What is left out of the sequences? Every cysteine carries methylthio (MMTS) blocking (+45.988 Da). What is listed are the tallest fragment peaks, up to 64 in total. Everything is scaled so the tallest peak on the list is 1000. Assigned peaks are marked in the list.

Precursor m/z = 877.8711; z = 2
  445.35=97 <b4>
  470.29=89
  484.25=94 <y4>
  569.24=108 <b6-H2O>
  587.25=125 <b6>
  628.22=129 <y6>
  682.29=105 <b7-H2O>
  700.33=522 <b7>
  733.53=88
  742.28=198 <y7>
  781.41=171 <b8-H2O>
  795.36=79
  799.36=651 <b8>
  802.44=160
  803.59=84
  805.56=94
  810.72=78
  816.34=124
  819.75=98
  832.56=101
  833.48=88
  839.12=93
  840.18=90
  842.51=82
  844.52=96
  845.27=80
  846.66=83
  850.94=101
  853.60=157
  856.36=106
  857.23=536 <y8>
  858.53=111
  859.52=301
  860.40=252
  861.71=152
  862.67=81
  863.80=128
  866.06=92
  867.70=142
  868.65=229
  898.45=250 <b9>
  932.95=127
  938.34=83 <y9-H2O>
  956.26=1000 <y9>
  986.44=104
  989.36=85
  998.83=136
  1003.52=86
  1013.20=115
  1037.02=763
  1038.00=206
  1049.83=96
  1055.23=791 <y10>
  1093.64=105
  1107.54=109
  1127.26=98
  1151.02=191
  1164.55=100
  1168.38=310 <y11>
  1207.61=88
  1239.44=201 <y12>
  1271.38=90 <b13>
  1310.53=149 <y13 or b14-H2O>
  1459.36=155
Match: DDDVAALVVDNGSGMCK
Estimated confidence: 99%
Mods: only the fixed ones | Molecular formula: C69H115N19O28S3 | Theoretical neutral mass: 1753.7321 Da | Precursor error: -2.5 ppm | Share of listed intensity explained: 48% | Cleavages seen: 9 of 16 | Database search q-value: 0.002 | Protein's organism: Bemisia tabaci | Neutral mass: 1753.728 Da | Cleavage: one end was not made by the enzyme

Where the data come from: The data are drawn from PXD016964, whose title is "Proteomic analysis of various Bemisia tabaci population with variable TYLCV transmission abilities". Sample organism: Bemisia tabaci. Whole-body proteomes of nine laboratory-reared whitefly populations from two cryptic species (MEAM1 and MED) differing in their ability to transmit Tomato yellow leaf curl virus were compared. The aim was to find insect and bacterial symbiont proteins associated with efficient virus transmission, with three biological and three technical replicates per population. Enzymatic digestion was performed using trypsin. Instrument | LTQ Orbitrap Velos. Fragment masses are of low resolution, good to about 0.5 m/z.